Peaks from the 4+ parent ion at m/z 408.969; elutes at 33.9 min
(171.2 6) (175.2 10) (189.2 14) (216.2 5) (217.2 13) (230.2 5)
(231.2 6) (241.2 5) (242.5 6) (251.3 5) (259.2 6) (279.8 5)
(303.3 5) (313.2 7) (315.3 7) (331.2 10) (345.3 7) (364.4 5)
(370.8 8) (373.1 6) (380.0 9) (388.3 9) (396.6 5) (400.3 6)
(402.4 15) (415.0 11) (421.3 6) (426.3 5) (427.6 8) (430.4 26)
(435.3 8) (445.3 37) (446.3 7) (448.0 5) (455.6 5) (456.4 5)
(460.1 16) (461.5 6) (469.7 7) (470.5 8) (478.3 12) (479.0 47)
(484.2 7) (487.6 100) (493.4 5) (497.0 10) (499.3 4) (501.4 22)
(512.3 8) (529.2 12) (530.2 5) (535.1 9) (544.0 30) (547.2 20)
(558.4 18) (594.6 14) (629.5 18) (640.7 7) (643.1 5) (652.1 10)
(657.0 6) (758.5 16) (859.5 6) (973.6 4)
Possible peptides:
- SENDTINTEKVVKR (0.99)
Modifications: none
Matched intensity: 52%
Bonds covered: 11 of 13
Source protein: Sorbin and SH3 domain-containing protein 1 isoform X1 (SORBS1, A0ABM5FZZ8)
Location: 722-735
Taxon: Pogona vitticeps
Explained peaks:
(171.2 6)[?] (175.2 10)[y1] (189.2 14)[a2] (216.2 5)[?] (217.2 13)[b2] (230.2 5)[?]
(231.2 6)[?] (241.2 5)[?] (242.5 6)[?] (251.3 5)[y4^2+] (259.2 6)[?] (279.8 5)[?]
(303.3 5)[?] (313.2 7)[b3-H2O] (315.3 7)[y5^2+] (331.2 10)[b3] (345.3 7)[?] (364.4 5)[?]
(370.8 8)[?] (373.1 6)[?] (380.0 9)[y6^2+] (388.3 9)[?] (396.6 5)[?] (400.3 6)[?]
(402.4 15)[y3] (415.0 11)[?] (421.3 6)[?] (426.3 5)[?] (427.6 8)[?] (430.4 26)[y7^2+]
(435.3 8)[y11^3+] (445.3 37)[?] (446.3 7)[?] (448.0 5)[?] (455.6 5)[?] (456.4 5)[?]
(460.1 16)[?] (461.5 6)[?] (469.7 7)[?] (470.5 8)[?] (478.3 12)[?] (479.0 47)[?]
(484.2 7)[?] (487.6 100)[y8^2+] (493.4 5)[?] (497.0 10)[?] (499.3 4)[?] (501.4 22)[y4]
(512.3 8)[?] (529.2 12)[b5-H2O] (530.2 5)[?] (535.1 9)[y9-H2O^2+] (544.0 30)[y9^2+] (547.2 20)[b5]
(558.4 18)[?] (594.6 14)[y10^2+] (629.5 18)[y5] (640.7 7)[?] (643.1 5)[?] (652.1 10)[y11^2+]
(657.0 6)[?] (758.5 16)[y6] (859.5 6)[y7] (973.6 4)[y8]

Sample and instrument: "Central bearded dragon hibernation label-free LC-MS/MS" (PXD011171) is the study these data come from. Sample from Pogona vitticeps. The proteins underwent trypsin digestion. MS used: Orbitrap Fusion Lumos. Fragment tolerance: 0.5 m/z.